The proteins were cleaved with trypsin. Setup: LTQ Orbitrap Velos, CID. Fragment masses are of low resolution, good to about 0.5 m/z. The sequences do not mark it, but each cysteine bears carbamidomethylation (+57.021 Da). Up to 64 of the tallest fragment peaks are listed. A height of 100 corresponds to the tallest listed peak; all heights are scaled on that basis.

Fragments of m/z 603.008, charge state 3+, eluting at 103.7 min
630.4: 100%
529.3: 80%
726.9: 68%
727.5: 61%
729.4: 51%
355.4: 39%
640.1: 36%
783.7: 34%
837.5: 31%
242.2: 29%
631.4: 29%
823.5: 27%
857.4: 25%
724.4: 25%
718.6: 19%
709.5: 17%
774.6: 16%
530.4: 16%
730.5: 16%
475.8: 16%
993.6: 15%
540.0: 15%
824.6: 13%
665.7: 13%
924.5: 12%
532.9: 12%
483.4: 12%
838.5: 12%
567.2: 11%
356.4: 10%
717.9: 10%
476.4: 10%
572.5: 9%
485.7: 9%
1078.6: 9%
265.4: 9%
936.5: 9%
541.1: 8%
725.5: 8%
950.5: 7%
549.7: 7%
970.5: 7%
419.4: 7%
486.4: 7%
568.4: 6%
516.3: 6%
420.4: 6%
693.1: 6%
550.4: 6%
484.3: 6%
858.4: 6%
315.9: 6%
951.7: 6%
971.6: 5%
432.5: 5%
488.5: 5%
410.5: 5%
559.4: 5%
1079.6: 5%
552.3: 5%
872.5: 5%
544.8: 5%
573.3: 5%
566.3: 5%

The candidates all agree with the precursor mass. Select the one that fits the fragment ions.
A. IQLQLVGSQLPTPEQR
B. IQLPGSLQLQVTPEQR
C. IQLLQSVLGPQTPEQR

Answer: B
The counts of b and y ions that match are 13 for A, 18 for B and 9 for C.

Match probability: 99%
Ions assigned:
mz,ion
242.2,b2
265.4,y4^2
315.9,y5^2
355.4,b3
356.4,b3 13C
419.4,b8^2
475.8,b9^2
485.7,y8^2
529.3,y4
530.4,y4 13C
540.0,b10^2
630.4,y5
631.4,y5 13C
640.1,b12^2
709.5,b7
726.9,y13^2
729.4,y6
730.5,y6 13C
774.6,y14-18^2
783.7,y14^2
837.5,b8
838.5,b8 13C
857.4,y7
858.4,y7 13C
950.5,b9
951.7,b9 13C
970.5,y8
1078.6,b10
1079.6,b10 13C